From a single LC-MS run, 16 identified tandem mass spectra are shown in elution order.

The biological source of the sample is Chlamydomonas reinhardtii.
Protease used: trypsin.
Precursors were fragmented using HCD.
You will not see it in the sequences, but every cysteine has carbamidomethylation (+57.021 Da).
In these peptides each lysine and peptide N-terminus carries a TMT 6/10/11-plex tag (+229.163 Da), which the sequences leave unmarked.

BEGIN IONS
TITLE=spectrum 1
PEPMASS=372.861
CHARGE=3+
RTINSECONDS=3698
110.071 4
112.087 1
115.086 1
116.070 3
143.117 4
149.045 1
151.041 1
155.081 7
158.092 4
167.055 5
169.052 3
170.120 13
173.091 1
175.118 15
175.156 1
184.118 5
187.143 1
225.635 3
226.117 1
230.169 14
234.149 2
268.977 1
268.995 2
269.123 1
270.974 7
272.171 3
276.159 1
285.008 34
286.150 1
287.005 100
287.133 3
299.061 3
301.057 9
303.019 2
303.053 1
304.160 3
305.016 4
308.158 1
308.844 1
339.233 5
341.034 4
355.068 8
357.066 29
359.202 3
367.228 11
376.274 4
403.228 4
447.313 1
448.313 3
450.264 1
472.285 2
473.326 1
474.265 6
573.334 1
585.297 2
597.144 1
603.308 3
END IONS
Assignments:
175.118 → y1+
304.160 → y2+
403.228 → y3+
474.265 → y4+
603.308 → y5+
367.228 → b1+
184.118 → b1++
158.092 → y1-NH3+
286.150 → y2-H2O+
287.133 → y2-NH3+
585.297 → y5-H2O+
450.264 → b2-CH4SO+
339.233 → a1+
110.071 → imm(H)
112.087 → imm(R-NH3)
230.169 → whole tag
Peptide call: HM(ox)EAVER
Match confidence: 99%

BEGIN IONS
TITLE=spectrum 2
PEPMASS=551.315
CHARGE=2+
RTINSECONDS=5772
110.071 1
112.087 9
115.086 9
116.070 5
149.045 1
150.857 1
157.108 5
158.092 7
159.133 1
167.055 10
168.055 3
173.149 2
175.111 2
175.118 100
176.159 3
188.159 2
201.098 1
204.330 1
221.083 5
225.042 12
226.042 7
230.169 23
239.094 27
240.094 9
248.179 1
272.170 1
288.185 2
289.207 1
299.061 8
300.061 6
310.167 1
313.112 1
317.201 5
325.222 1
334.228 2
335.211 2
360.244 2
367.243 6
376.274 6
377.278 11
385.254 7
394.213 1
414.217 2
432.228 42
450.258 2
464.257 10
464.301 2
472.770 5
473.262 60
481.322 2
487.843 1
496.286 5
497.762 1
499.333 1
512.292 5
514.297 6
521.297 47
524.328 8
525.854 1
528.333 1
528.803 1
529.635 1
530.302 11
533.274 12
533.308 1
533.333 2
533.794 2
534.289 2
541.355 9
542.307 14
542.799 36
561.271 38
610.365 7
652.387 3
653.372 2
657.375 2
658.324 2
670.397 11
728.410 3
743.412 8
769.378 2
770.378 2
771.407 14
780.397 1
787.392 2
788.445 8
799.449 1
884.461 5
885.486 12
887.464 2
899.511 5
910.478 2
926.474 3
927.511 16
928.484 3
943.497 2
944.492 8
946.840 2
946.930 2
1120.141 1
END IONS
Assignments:
175.118 → y1+
541.355 → y4+
670.397 → y5+
317.201 → b1+
432.228 → b2+
561.271 → b3+
658.324 → b4+
771.407 → b5+
927.511 → b6+
464.257 → b6++
157.108 → y1-H2O+
158.092 → y1-NH3+
524.328 → y4-NH3+
652.387 → y5-H2O+
653.372 → y5-NH3+
414.217 → b2-H2O+
910.478 → b6-NH3+
289.207 → a1+
533.274 → a3+
743.412 → a5+
899.511 → a6+
542.307 → parent-H2O++
542.799 → parent-NH3++
367.243 → internal PLR
496.286 → internal EPLR
112.087 → imm(R-NH3)
230.169 → whole tag
Peptide call: SDEPLRR
Match confidence: 95%

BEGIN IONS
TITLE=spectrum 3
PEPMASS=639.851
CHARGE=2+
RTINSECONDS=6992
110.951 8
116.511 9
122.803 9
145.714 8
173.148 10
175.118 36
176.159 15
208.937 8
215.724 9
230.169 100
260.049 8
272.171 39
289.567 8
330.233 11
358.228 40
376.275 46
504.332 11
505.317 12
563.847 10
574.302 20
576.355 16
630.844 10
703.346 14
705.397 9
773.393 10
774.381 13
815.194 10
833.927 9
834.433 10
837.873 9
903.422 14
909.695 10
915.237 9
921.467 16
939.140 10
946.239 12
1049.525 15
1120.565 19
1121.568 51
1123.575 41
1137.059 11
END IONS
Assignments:
376.275 → y1+
505.317 → y2+
576.355 → y3+
705.397 → y4+
834.433 → y5+
921.467 → y6+
358.228 → b1+
574.302 → b3+
703.346 → b4+
774.381 → b5+
903.422 → b6+
330.233 → a1+
630.844 → parent-H2O++
230.169 → whole tag
Peptide call: QSEEAEK
Match confidence: 99%

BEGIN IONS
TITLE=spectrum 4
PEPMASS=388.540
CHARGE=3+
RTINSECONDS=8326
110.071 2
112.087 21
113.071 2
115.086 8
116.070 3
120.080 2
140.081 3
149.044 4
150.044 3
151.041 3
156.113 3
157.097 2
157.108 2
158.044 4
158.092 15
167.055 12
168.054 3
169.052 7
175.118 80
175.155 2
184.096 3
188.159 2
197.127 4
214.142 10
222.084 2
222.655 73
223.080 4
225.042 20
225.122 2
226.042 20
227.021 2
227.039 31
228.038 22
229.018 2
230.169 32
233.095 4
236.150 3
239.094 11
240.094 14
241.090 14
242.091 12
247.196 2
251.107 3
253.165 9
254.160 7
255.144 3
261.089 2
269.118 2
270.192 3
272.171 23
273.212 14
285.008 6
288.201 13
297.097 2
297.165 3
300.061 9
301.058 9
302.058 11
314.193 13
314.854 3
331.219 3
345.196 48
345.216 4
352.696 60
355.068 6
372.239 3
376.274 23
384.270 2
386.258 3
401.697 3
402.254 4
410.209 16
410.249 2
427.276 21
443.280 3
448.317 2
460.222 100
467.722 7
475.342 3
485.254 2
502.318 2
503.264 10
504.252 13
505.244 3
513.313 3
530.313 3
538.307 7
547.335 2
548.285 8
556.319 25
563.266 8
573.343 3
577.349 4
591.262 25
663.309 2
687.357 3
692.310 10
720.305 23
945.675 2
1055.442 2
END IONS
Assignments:
175.118 → y1+
331.219 → y2+
222.655 → y3++
573.343 → y4+
352.696 → y5++
410.209 → y6++
345.196 → b1+
460.222 → b2+
591.262 → b3+
720.305 → b4+
157.108 → y1-H2O+
158.092 → y1-NH3+
314.193 → y2-NH3+
427.276 → y3-NH3+
214.142 → y3-NH3++
556.319 → y4-NH3+
687.357 → y5-NH3+
401.697 → y6-NH3++
563.266 → a3+
692.310 → a4+
233.095 → internal ME-CO
261.089 → internal ME
270.192 → internal LR
112.087 → imm(R-NH3)
230.169 → whole tag
Peptide call: DDMELRR
Match confidence: 99%

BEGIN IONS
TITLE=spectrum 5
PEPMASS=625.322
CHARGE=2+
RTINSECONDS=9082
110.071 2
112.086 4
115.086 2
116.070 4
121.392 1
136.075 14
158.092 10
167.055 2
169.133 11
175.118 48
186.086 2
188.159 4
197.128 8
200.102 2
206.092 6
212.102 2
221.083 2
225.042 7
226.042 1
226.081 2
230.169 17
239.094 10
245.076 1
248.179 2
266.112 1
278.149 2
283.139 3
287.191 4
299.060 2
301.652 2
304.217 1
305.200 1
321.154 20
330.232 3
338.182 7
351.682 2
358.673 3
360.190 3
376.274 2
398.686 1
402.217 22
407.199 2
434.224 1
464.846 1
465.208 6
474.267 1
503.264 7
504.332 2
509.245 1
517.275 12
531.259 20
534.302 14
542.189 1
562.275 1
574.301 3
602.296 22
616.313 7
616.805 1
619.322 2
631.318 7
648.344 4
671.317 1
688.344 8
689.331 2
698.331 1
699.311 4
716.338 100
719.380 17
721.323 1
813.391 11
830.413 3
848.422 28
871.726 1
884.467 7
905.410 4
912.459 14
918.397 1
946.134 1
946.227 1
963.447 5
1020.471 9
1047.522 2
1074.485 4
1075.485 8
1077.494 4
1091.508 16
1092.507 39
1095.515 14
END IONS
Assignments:
175.118 → y1+
338.182 → y2+
534.302 → y4+
648.344 → y5+
719.380 → y6+
360.190 → y6++
848.422 → y7+
963.447 → y8+
287.191 → b1+
402.217 → b2+
531.259 → b3+
602.296 → b4+
716.338 → b5+
813.391 → b6+
912.459 → b7+
158.092 → y1-NH3+
321.154 → y2-NH3+
517.275 → y4-NH3+
631.318 → y5-NH3+
351.682 → y6-NH3++
830.413 → y7-H2O+
698.331 → b5-H2O+
699.311 → b5-NH3+
503.264 → a3+
574.301 → a4+
688.344 → a5+
884.467 → a7+
616.313 → parent-H2O++
616.805 → parent-NH3++
169.133 → internal PV-CO
186.086 → internal AN
197.128 → internal PV
212.102 → internal NP
245.076 → internal DE
283.139 → internal ANP
112.086 → imm(R-NH3)
136.075 → imm(Y)
230.169 → whole tag
Peptide call: GDEANPVYR
Match confidence: 99%

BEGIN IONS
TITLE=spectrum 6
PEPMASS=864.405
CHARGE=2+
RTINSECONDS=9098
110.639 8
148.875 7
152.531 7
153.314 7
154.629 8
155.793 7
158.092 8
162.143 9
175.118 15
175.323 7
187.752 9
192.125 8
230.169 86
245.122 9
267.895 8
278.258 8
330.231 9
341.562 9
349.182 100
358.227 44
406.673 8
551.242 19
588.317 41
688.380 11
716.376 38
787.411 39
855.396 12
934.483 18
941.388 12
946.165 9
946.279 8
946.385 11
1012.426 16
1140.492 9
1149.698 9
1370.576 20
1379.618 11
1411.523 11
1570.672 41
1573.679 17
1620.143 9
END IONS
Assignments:
175.118 → y1+
349.182 → y3+
551.242 → y5+
941.388 → y8+
1012.426 → y9+
1140.492 → y10+
1370.576 → y12+
358.227 → b1+
588.317 → b3+
716.376 → b4+
787.411 → b5+
934.483 → b6+
1379.618 → b10+
158.092 → y1-NH3+
245.122 → y2-NH3+
330.231 → a1+
688.380 → a4+
855.396 → parent-H2O++
230.169 → whole tag
Peptide call: QTEQAFNESDSSR
Match confidence: 99%

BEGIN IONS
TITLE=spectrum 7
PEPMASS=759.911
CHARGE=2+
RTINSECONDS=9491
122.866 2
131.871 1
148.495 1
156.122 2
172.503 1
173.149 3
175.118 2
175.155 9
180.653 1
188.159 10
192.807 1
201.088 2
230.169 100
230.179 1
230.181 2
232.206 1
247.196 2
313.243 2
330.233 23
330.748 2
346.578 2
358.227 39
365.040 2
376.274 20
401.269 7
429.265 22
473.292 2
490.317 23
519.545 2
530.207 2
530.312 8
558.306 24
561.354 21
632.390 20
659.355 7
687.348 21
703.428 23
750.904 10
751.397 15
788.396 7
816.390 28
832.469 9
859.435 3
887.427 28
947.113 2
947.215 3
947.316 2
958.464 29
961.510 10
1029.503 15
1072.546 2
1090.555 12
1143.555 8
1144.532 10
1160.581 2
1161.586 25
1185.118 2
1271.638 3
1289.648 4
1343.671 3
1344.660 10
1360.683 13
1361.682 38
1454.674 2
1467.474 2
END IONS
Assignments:
376.274 → y1+
490.317 → y2+
561.354 → y3+
632.390 → y4+
703.428 → y5+
832.469 → y6+
961.510 → y7+
1090.555 → y8+
1161.586 → y9+
358.227 → b1+
429.265 → b2+
558.306 → b3+
687.348 → b4+
816.390 → b5+
887.427 → b6+
958.464 → b7+
1029.503 → b8+
473.292 → y2-NH3+
1072.546 → y8-H2O+
330.233 → a1+
401.269 → a2+
530.312 → a3+
659.355 → a4+
788.396 → a5+
859.435 → a6+
750.904 → parent-H2O++
751.397 → parent-NH3++
201.088 → internal AE
230.169 → whole tag
Peptide call: QAEEEAAANK
Match confidence: 99%

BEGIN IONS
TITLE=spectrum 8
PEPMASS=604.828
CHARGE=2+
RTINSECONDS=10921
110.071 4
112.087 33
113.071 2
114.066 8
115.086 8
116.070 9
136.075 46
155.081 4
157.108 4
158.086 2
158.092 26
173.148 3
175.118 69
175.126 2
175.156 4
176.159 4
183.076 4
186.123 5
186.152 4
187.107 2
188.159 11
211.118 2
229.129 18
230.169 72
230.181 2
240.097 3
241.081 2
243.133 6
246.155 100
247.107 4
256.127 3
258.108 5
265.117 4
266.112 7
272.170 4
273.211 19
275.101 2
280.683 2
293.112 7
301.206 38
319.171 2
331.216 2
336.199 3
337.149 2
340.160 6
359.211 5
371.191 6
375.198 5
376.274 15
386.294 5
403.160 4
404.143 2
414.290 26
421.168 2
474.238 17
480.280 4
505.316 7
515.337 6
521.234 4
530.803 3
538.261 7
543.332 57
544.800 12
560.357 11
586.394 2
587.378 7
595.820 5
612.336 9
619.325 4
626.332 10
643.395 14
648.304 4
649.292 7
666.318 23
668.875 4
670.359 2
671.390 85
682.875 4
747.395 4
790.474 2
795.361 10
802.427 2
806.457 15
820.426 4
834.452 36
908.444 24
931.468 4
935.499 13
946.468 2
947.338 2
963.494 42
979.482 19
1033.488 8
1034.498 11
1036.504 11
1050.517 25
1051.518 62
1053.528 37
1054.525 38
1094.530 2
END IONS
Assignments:
175.118 → y1+
246.155 → y2+
375.198 → y3+
538.261 → y4+
666.318 → y5+
795.361 → y6+
908.444 → y7+
301.206 → b1+
414.290 → b2+
543.332 → b3+
671.390 → b4+
834.452 → b5+
963.494 → b6+
157.108 → y1-H2O+
158.092 → y1-NH3+
229.129 → y2-NH3+
521.234 → y4-NH3+
648.304 → y5-H2O+
649.292 → y5-NH3+
946.468 → b6-NH3+
273.211 → a1+
386.294 → a2+
515.337 → a3+
643.395 → a4+
806.457 → a5+
935.499 → a6+
595.820 → parent-H2O++
240.097 → internal EQ-H2O
243.133 → internal LE
258.108 → internal EQ
265.117 → internal YE-CO
275.101 → internal YE-H2O
293.112 → internal YE
371.191 → internal LEQ
403.160 → internal EQY-H2O
421.168 → internal EQY
112.087 → imm(R-NH3)
136.075 → imm(Y)
230.169 → whole tag
Peptide call: ALEQYEAR
Match confidence: 99%

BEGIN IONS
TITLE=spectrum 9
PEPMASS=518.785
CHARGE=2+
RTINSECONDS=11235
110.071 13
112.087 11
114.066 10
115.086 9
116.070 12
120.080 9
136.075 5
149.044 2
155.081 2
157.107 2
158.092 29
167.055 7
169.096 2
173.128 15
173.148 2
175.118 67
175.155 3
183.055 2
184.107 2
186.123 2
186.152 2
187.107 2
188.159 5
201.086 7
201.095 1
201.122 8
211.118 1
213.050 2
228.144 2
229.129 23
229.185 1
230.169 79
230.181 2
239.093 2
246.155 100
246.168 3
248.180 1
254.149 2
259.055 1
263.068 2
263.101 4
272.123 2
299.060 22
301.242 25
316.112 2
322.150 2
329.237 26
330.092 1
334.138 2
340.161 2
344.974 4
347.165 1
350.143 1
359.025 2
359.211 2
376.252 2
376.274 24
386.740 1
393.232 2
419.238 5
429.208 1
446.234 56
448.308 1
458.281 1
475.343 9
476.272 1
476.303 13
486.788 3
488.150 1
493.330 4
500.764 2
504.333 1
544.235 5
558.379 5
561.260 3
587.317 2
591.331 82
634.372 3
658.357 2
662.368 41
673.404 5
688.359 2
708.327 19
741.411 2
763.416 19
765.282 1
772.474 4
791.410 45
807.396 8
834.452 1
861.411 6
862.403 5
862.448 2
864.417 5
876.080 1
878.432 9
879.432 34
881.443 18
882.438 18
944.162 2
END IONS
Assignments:
175.118 → y1+
246.155 → y2+
446.234 → y4+
561.260 → y5+
708.327 → y6+
329.237 → b1+
476.303 → b2+
591.331 → b3+
662.368 → b4+
791.410 → b5+
862.448 → b6+
157.107 → y1-H2O+
158.092 → y1-NH3+
228.144 → y2-H2O+
229.129 → y2-NH3+
429.208 → y4-NH3+
544.235 → y5-NH3+
301.242 → a1+
448.308 → a2+
634.372 → a4+
763.416 → a5+
834.452 → a6+
201.086 → internal AE
263.101 → internal FD
272.123 → internal AEA
316.112 → internal DAE
334.138 → internal FDA
112.087 → imm(R-NH3)
120.080 → imm(F)
230.169 → whole tag
Peptide call: VFDAEAR
Match confidence: 99%

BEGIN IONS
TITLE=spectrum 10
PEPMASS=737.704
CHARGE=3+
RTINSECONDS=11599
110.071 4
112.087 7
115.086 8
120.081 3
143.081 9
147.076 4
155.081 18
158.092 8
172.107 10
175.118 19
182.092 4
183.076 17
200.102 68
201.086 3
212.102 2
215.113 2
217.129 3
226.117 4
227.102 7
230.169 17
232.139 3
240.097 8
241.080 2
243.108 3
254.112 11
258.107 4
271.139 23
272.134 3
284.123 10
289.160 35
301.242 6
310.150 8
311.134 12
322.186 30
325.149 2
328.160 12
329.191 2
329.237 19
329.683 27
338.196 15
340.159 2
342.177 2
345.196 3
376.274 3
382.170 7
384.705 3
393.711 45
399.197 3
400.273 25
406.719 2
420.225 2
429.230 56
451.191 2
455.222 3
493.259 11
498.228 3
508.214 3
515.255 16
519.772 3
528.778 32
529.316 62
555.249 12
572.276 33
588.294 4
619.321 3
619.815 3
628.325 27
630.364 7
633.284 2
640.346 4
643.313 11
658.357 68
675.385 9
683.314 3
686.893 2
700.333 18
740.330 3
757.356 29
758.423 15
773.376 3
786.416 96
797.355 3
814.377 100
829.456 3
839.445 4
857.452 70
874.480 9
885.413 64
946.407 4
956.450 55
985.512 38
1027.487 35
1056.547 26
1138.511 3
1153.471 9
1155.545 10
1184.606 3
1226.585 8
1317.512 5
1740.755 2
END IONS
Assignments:
175.118 → y1+
232.139 → y2+
289.160 → y3+
515.255 → y5+
572.276 → y6+
643.313 → y7+
700.333 → y8+
757.356 → y9+
814.377 → y10+
885.413 → y11+
956.450 → y12+
1027.487 → y13+
1155.545 → y14+
1226.585 → y15+
329.237 → b1+
400.273 → b2+
529.316 → b3+
658.357 → b4+
786.416 → b5+
857.452 → b6+
985.512 → b7+
1056.547 → b8+
1184.606 → b9+
158.092 → y1-NH3+
215.113 → y2-NH3+
272.134 → y3-NH3+
498.228 → y5-NH3+
555.249 → y6-NH3+
683.314 → y8-NH3+
740.330 → y9-NH3+
797.355 → y10-NH3+
1138.511 → y14-NH3+
640.346 → b4-H2O+
839.445 → b6-H2O+
301.242 → a1+
630.364 → a4+
758.423 → a5+
829.456 → a6+
115.086 → internal AA-CO
143.081 → internal AA
155.081 → internal GP
172.107 → internal QA-CO
183.076 → internal AE-H2O
200.102 → internal QA
201.086 → internal AE
226.117 → internal AGP
227.102 → internal PE
240.097 → internal EQ-H2O
243.108 → internal AGGG
258.107 → internal EQ
271.139 → internal AQA
284.123 → internal GPE
328.160 → internal QAQ
342.177 → internal AQAA
399.197 → internal QAQA
112.087 → imm(R-NH3)
230.169 → whole tag
Peptide call: VAEEQAQAQAAAGGGAGPEGGR
Match confidence: 99%

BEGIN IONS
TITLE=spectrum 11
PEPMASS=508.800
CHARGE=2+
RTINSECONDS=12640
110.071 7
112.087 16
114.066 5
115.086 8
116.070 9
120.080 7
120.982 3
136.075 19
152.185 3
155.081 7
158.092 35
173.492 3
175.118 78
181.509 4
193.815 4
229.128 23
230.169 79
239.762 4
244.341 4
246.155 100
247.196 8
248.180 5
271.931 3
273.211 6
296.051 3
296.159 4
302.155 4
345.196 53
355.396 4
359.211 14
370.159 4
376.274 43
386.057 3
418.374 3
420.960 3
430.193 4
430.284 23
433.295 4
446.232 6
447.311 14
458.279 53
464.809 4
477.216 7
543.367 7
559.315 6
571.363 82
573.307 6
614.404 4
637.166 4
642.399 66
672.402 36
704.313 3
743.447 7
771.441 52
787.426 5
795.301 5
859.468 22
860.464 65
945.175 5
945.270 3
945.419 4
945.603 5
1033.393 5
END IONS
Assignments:
175.118 → y1+
246.155 → y2+
446.232 → y4+
559.315 → y5+
672.402 → y6+
345.196 → b1+
458.279 → b2+
571.363 → b3+
642.399 → b4+
771.441 → b5+
158.092 → y1-NH3+
229.128 → y2-NH3+
430.284 → a2+
543.367 → a3+
614.404 → a4+
743.447 → a5+
112.087 → imm(R-NH3)
230.169 → whole tag
Peptide call: DLLAEAR
Match confidence: 95%
Close rivals: DILAEAR (5%)

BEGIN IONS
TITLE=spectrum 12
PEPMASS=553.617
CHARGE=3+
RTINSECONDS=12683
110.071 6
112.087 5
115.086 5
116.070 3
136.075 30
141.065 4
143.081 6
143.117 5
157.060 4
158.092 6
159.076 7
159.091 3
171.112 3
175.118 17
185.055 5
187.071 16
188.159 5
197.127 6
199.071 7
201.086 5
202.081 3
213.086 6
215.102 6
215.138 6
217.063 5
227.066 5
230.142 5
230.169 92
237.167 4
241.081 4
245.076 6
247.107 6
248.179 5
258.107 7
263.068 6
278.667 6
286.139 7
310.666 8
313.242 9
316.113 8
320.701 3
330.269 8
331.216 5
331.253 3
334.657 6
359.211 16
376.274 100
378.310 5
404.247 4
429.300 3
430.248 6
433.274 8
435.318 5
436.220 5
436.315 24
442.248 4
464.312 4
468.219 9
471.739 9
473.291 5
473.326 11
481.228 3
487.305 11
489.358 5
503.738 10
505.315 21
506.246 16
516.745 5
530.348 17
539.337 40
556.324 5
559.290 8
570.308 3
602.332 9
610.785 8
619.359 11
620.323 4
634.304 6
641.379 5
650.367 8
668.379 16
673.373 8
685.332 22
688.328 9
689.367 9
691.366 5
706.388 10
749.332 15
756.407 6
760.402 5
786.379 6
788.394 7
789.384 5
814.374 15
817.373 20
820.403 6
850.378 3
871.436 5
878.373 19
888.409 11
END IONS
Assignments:
376.274 → y1+
539.337 → y2+
668.379 → y3+
359.211 → b1+
506.246 → b2+
634.304 → b3+
749.332 → b4+
878.373 → b5+
650.367 → y3-H2O+
442.248 → b2-CH4SO+
570.308 → b3-CH4SO+
685.332 → b4-CH4SO+
814.374 → b5-CH4SO+
331.216 → a1+
850.378 → a5+
136.075 → imm(Y)
230.169 → whole tag
Peptide call: EM(ox)QDELEYK
Match confidence: 99%

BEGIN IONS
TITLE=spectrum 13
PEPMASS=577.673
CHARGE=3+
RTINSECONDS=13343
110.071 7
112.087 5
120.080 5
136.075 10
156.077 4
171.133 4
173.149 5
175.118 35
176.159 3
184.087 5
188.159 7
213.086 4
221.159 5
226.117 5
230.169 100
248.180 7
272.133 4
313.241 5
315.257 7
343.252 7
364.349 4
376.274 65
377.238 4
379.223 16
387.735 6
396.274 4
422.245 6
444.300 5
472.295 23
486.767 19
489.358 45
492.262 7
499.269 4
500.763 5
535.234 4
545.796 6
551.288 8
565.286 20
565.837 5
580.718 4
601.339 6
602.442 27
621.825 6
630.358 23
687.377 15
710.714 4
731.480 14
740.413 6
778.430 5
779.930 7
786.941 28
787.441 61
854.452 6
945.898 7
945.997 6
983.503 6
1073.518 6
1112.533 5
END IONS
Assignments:
376.274 → y1+
489.358 → y2+
602.442 → y3+
731.480 → y4+
565.837 → y7++
630.358 → y8++
343.252 → b1+
472.295 → b2+
601.339 → b3+
379.223 → b4++
500.763 → b6++
565.286 → b7++
621.825 → b8++
740.413 → b4-NH3+
854.452 → b5-NH3+
983.503 → b6-NH3+
1112.533 → b7-NH3+
315.257 → a1+
444.300 → a2+
112.087 → imm(R-NH3)
230.169 → whole tag
Peptide call: IEERNEELLK
Match confidence: 99%

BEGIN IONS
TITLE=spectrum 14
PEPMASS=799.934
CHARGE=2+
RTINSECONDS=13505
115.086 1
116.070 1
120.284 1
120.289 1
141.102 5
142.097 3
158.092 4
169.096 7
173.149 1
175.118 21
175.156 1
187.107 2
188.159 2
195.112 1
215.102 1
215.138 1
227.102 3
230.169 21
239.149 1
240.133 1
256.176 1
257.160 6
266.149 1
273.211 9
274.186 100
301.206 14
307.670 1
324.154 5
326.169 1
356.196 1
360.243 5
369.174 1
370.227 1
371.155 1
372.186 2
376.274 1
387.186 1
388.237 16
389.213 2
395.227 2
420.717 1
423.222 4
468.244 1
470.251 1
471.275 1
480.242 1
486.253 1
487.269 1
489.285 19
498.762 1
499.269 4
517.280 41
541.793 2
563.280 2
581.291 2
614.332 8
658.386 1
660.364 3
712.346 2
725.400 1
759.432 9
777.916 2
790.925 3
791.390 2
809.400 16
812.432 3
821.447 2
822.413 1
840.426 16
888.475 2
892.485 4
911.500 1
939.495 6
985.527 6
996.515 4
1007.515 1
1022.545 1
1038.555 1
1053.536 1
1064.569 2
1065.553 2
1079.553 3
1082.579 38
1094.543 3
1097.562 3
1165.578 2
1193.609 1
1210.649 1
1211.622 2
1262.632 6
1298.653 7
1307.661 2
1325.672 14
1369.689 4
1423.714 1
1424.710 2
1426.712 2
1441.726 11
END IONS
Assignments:
175.118 → y1+
274.186 → y2+
389.213 → y3+
660.364 → y6+
759.432 → y7+
888.475 → y8+
985.527 → y9+
1082.579 → y10+
541.793 → y10++
1211.622 → y11+
1298.653 → y12+
301.206 → b1+
388.237 → b2+
517.280 → b3+
614.332 → b4+
840.426 → b6+
939.495 → b7+
996.515 → b8+
1097.562 → b9+
1210.649 → b10+
1325.672 → b11+
158.092 → y1-NH3+
256.176 → y2-H2O+
257.160 → y2-NH3+
372.186 → y3-NH3+
1064.569 → y10-H2O+
1065.553 → y10-NH3+
1193.609 → y11-H2O+
370.227 → b2-H2O+
499.269 → b3-H2O+
822.413 → b6-H2O+
1079.553 → b9-H2O+
1307.661 → b11-H2O+
273.211 → a1+
360.243 → a2+
489.285 → a3+
812.432 → a6+
911.500 → a7+
790.925 → parent-H2O++
187.107 → internal DV-CO
195.112 → internal PP
215.102 → internal DV
215.138 → internal TI
227.102 → internal EP
324.154 → internal EPP
326.169 → internal PEV
387.186 → internal EVGT
423.222 → internal PPEV
480.242 → internal PPEVG
581.291 → internal PPEVGT
230.169 → whole tag
Peptide call: ASEPPEVGTIDVR
Match confidence: 99%

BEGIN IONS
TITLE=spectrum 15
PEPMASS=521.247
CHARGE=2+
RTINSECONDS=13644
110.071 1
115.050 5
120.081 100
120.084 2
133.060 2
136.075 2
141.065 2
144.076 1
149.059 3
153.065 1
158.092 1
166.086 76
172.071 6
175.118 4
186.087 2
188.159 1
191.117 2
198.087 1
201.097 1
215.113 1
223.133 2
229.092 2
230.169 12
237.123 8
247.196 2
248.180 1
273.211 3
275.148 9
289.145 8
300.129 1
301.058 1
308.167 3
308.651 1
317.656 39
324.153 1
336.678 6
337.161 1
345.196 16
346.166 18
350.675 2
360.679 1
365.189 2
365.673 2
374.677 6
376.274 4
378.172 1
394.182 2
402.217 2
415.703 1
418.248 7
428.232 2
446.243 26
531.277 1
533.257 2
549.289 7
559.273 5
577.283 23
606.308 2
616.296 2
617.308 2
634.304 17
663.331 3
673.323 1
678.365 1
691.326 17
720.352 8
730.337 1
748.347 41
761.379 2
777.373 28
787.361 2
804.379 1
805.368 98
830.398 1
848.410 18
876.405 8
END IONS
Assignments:
166.086 → y1+
237.123 → y2+
345.196 → b1+
446.243 → b2+
577.283 → b3+
634.304 → b4+
691.326 → b5+
748.347 → b6+
805.368 → b7+
876.405 → b8+
428.232 → b2-H2O+
559.273 → b3-H2O+
616.296 → b4-H2O+
730.337 → b6-H2O+
787.361 → b7-H2O+
418.248 → a2+
549.289 → a3+
606.308 → a4+
663.331 → a5+
720.352 → a6+
777.373 → a7+
848.410 → a8+
115.050 → internal GG
172.071 → internal GGG
186.087 → internal GGA
229.092 → internal GGGG
120.081 → imm(F)
230.169 → whole tag
Peptide call: DTMGGGGAF
Match confidence: 99%

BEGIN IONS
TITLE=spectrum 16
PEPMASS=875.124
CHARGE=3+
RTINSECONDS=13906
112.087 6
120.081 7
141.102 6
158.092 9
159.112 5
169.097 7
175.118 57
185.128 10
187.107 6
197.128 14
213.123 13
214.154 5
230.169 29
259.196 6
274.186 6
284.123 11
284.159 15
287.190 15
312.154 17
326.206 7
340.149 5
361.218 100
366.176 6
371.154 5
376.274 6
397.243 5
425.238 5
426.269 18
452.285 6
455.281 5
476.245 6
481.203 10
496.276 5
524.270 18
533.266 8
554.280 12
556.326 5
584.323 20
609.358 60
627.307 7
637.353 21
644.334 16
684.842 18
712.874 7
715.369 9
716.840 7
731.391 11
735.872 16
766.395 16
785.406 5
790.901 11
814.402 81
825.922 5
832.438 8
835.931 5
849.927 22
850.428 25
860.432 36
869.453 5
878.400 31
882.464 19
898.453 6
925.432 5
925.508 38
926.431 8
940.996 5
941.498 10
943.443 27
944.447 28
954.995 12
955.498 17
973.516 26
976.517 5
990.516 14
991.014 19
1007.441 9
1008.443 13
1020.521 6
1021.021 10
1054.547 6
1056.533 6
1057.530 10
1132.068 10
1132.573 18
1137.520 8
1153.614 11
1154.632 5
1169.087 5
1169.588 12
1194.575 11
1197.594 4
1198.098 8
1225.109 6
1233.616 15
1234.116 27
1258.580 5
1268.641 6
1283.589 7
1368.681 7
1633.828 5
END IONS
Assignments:
175.118 → y1+
274.186 → y2+
361.218 → y3+
476.245 → y4+
644.334 → y6+
715.369 → y7+
925.508 → y9+
1054.547 → y10+
1153.614 → y11+
1268.641 → y12+
712.874 → y13++
825.922 → y15++
882.464 → y16++
1020.521 → y18++
1169.087 → y21++
287.190 → b1+
455.281 → b3+
584.323 → b4+
731.391 → b5+
860.432 → b6+
973.516 → b7+
735.872 → b11++
785.406 → b12++
849.927 → b13++
898.453 → b14++
954.995 → b15++
990.516 → b16++
1132.068 → b19++
158.092 → y1-NH3+
627.307 → y6-NH3+
955.498 → b7-H2O+
259.196 → a1+
556.326 → a4+
832.438 → a6+
869.453 → parent-NH3+++
141.102 → internal PA-CO
159.112 → internal SV-CO
169.097 → internal PA
185.128 → internal LA
187.107 → internal SV
284.123 → internal PAD
371.154 → internal PADS
112.087 → imm(R-NH3)
120.081 → imm(F)
230.169 → whole tag
850.428 → b13++ isotope
991.014 → b16++ isotope
1021.021 → y18++ isotope
1132.573 → b19++ isotope
1169.588 → y21++ isotope
Peptide call: GPAEFELPERDVEPLAPADSVR
Match confidence: 99%